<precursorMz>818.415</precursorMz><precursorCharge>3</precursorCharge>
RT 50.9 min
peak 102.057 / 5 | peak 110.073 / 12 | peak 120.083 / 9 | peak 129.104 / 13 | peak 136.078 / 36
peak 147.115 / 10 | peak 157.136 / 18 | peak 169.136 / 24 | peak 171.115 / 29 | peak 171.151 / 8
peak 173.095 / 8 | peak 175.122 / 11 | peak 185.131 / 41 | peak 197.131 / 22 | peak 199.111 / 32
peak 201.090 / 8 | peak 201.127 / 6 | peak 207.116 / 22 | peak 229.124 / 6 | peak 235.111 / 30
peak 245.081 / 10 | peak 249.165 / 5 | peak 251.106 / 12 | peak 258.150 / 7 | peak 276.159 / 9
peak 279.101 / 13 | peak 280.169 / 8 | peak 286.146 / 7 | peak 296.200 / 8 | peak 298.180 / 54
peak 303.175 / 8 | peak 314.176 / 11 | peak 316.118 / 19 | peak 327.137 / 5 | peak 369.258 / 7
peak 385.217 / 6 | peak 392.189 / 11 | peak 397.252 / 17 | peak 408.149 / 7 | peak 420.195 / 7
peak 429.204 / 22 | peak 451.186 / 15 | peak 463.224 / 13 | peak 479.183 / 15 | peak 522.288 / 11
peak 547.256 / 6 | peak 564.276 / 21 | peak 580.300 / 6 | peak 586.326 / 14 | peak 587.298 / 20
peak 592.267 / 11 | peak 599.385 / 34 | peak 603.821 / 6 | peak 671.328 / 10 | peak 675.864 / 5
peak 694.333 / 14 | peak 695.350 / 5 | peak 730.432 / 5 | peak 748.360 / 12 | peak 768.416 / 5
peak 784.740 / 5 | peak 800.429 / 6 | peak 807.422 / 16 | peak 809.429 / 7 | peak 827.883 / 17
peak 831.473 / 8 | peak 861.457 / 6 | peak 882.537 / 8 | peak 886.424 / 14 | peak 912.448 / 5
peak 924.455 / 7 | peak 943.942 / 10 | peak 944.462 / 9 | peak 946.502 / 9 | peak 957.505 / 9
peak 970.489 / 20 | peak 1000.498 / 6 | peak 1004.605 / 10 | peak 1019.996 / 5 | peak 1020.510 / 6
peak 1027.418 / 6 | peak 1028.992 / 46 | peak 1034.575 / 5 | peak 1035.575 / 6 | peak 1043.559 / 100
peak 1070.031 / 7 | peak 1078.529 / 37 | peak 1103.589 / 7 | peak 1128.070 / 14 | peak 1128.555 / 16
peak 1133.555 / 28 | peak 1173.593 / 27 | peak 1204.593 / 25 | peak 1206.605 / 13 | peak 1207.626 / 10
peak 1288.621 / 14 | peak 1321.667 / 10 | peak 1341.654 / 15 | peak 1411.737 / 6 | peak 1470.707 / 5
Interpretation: TPVVGIDVW[Oxidation]EHAYYLNYQNR
Certainty: moderate
Observed mass: 2452.223 Da
Fragment matches:
- 102.06: immonium E
- 110.07: immonium H
- 136.08: immonium Y
- 171.12: a2+
- 175.12: y1+
- 199.11: b2+
- 280.17: b3-H2O+
- 286.15: int GID
- 296.20: int PVV
- 298.18: b3+
- 369.26: a4+
- 385.22: int VGID
- 397.25: b4+
- 671.33: y10++
- 694.33: y5+
- 807.42: y6+
- 827.88: y12-H2O++
- 886.42: y13++
- 943.94: y14++
- 970.49: y7+
- 1020.00: y16-H2O++
- 1028.99: y16++
- 1078.53: y17++
- 1128.07: y18++
- 1133.56: y8+
- 1204.59: y9+
- 1341.65: y10+
- 1470.71: y11+

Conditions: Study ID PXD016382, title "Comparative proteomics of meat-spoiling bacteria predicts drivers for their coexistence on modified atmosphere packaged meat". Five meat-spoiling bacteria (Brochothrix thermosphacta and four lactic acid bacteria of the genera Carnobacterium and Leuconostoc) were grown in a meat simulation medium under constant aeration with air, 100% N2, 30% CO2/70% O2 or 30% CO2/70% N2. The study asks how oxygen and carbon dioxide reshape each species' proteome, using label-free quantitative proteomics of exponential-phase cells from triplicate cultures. Sample conditions: material: bacterial cells; medium: meat simulation medium; time: exponential growth phase. Proteolytic enzyme: trypsin. The instrument was Q Exactive HF-X, and the fragmentation method was HCD.